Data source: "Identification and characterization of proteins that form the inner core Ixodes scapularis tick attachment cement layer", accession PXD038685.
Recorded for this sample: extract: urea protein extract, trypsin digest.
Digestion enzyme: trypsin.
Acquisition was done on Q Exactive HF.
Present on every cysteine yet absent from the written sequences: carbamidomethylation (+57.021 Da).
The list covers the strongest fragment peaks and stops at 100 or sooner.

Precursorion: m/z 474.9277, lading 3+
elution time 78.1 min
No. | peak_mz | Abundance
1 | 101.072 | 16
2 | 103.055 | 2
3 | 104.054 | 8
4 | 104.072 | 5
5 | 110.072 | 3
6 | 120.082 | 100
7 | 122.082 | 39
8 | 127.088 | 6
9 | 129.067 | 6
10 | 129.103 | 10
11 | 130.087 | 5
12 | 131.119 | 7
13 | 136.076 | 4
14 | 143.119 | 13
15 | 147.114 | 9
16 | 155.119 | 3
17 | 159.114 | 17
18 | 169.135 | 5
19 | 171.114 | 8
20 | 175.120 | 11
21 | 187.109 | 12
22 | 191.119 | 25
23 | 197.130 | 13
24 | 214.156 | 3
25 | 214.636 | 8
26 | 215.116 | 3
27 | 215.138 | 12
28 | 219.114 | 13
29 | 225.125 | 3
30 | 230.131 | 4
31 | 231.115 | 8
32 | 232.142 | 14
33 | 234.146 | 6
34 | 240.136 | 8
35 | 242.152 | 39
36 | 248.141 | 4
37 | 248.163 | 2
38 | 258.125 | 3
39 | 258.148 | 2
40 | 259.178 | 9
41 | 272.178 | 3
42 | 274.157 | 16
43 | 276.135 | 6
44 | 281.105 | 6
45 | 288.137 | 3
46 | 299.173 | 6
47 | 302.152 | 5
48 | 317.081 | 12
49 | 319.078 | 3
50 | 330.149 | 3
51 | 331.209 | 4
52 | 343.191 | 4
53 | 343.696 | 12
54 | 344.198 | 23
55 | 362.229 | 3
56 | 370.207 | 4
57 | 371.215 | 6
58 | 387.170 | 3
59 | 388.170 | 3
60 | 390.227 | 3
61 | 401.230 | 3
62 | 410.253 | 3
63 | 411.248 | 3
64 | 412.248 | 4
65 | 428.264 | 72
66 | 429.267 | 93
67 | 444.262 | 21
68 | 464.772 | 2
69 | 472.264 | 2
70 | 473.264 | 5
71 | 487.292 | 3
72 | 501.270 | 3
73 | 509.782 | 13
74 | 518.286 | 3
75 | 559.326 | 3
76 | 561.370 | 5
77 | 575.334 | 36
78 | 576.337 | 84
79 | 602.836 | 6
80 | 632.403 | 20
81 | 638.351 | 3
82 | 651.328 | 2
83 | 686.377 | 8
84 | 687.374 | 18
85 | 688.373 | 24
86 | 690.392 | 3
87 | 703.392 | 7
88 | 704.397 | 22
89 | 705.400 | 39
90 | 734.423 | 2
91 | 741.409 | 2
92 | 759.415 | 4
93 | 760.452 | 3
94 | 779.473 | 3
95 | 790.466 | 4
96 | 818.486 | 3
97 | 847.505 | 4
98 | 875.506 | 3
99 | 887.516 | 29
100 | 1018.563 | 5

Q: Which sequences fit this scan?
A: FASVMPFRPGVSK (high)

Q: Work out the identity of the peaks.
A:
- 147.114: y1
- 234.146: y2
- 487.292: y5
- 790.466: y7
- 887.516: y8
- 444.262: y8 2+
- 1018.563: y9
- 509.782: y9 2+
- 602.836: y11 2+
- 638.351: y12 2+
- 219.114: b2
- 129.103: y1-H2O
- 130.087: y1-NH3
- 187.109: y4-NH3 2+
- 501.270: y9-NH3 2+
- 288.137: b3-H2O
- 191.119: a2
- 240.136: int. ASV-H2O
- 258.148: int. ASV
- 401.230: int. PFR
- 410.253: int. RPGV
- 104.054: imm(M)
- 120.082: imm(F)

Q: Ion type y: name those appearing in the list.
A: y1, y2, y5, y7, y8, y9, y11 and y12.

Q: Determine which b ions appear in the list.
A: b2.